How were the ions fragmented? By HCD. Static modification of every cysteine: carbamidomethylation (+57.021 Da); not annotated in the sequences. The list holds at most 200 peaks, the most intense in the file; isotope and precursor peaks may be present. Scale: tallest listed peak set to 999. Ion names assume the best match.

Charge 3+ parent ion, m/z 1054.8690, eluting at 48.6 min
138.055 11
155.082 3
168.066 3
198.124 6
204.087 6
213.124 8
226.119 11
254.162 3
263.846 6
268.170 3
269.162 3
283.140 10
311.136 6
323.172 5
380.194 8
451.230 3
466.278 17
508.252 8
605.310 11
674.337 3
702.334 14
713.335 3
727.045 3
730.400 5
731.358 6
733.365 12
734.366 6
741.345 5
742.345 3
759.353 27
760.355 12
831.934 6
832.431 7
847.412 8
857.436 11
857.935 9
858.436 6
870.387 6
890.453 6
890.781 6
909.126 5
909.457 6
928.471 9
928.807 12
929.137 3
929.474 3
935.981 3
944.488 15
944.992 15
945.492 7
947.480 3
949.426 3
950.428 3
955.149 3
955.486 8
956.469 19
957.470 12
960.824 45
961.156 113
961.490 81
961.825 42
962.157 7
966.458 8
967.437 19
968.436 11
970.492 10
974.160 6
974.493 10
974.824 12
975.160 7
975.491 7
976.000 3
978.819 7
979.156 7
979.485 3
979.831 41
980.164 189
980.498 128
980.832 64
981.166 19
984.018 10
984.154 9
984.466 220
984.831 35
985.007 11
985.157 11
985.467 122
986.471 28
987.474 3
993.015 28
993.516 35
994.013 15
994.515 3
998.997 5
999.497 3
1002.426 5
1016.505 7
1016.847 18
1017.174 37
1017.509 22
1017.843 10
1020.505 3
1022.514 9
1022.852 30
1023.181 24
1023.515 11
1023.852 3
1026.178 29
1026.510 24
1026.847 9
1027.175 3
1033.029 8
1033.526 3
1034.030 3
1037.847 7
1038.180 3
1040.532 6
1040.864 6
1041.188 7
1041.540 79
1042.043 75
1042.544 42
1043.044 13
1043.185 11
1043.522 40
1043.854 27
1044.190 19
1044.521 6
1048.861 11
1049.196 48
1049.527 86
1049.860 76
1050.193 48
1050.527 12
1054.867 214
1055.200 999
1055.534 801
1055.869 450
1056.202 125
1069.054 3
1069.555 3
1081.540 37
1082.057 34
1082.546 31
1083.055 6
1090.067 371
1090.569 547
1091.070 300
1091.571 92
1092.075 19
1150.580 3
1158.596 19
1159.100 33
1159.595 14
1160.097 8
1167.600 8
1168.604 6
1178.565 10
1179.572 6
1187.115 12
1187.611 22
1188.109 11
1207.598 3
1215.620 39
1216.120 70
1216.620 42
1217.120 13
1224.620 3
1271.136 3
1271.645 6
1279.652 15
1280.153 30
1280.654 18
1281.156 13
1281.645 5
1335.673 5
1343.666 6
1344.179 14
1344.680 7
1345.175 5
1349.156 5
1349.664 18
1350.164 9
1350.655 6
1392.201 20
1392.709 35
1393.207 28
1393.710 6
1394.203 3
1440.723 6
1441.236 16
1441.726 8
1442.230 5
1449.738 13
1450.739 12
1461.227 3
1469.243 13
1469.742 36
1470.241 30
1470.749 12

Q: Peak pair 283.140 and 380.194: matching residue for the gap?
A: Between the peaks lies a gap of 97.054, matching proline (P), for which the residue mass is 97.053.

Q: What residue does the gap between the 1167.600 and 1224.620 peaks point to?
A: Observed 57.020, residue mass 57.021, matched to glycine (G).

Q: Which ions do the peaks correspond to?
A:
213.12: y2+ +PP
466.28: y4+ +PR
1167.60: y11+
1224.62: y12+ +G
1449.74: y14+ +PQ
831.93: y16++ +GR
944.49: y18++ +PQ
993.02: y19++ +P
1041.54: y20++ +P
1090.07: y21++ +P
1158.60: y22++ +H
1187.12: y23++ +G
1215.62: y24++ +G
1279.65: y25++ +Q
1343.67: y26++ +Q
1392.20: y27++ +P
1440.72: y28++ +P
960.82: y28+++
1469.24: y29++ +G
979.83: y29+++
1022.51: y30+++ +Q
226.12: b2+ +PQ
283.14: b3+ +G
380.19: b4+ +P
605.31: b6+ +PQ
733.37: b7+ +Q
847.41: b9+ +GG
984.47: b10+ +H
1178.57: b12+ +PP
857.44: b17++
1349.16: b27++
956.47: y9-NH3+
1150.58: y11-NH3+
1207.60: y12-NH3+
935.98: y18-NH3++
1033.03: y20-NH3++
1271.14: y25-NH3++
966.46: b10-H2O+
967.44: b10-NH3+
198.12: a2+
1048.86: precursor-H2O+++
1049.20: precursor-NH3+++
1054.87: precursor+++
155.08: internal-GP
254.16: internal-RP
323.17: internal-PPQ
451.23: internal-PPQQ
508.25: internal-PPQQG
734.37: b7+ M+1
832.43: y16++ M+1
857.94: b17++ M+1
858.44: b17++ M+2
944.99: y18++ M+1
945.49: y18++ M+2
957.47: y9-NH3+ M+1
961.16: y28+++ M+1
961.49: y28+++ M+2
961.83: y28+++ M+3
968.44: b10-NH3+ M+1
993.52: y19++ M+1
994.01: y19++ M+2
994.52: y19++ M+3
1022.85: y30+++ M+1
1023.18: y30+++ M+2
1023.52: y30+++ M+3
1033.53: y20-NH3++ M+1
1034.03: y20-NH3++ M+2
1042.04: y20++ M+1
1042.54: y20++ M+2
1043.04: y20++ M+3
1049.53: precursor-NH3+++ M+1
1049.86: precursor-NH3+++ M+2
1050.19: precursor-NH3+++ M+3
1090.57: y21++ M+1
1091.07: y21++ M+2
1091.57: y21++ M+3
1159.10: y22++ M+1
1159.60: y22++ M+2
1160.10: y22++ M+3
1168.60: y11+ M+1
1179.57: b12+ M+1
1187.61: y23++ M+1
1188.11: y23++ M+2
1216.12: y24++ M+1
1216.62: y24++ M+2
1217.12: y24++ M+3
1271.65: y25-NH3++ M+1
1280.15: y25++ M+1
1280.65: y25++ M+2
1281.16: y25++ M+3
1344.18: y26++ M+1
1344.68: y26++ M+2
1345.18: y26++ M+3
1392.71: y27++ M+1
1393.21: y27++ M+2
1393.71: y27++ M+3
1441.24: y28++ M+1
1441.73: y28++ M+2
1442.23: y28++ M+3
1450.74: y14+ M+1
1469.74: y29++ M+1
1470.24: y29++ M+2
1470.75: y29++ M+3

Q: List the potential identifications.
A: PQGPPQQGGHPPPPQGRPQGPPQQGGHPRPP (high)